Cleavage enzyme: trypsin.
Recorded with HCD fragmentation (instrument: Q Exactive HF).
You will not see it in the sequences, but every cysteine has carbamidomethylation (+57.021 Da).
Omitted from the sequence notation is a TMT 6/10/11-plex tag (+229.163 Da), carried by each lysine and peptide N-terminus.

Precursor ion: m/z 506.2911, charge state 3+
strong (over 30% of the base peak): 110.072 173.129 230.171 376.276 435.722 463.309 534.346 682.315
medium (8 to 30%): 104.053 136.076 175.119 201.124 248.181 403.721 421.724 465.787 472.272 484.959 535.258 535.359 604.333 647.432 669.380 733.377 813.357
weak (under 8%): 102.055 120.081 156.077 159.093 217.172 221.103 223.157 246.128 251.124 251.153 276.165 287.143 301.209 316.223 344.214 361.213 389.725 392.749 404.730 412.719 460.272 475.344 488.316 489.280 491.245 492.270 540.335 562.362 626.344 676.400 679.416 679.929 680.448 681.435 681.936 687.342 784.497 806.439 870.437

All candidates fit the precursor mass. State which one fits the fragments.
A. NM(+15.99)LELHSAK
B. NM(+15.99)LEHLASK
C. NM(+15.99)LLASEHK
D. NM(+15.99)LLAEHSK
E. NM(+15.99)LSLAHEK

Final answer: B, NM(+15.99)LEHLASK.

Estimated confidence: 99%
Interpreted peaks:
ion	m/z
y1	376.276
y2	463.309
y3	534.346
y4	647.432
y5	784.497
y5^2	392.749
b1	344.214
b2	491.245
b3	604.333
b4	733.377
b5	870.437
b5^2	435.722
b3-CH4SO	540.335
b4-CH4SO	669.380
b5-CH4SO	806.439
a1	316.223
precursor-CH4SO^3	484.959
internal-HL-CO	223.157
internal-HL	251.153
imm. E	102.055
imm. M	104.053
imm. H	110.072
tag ion	230.171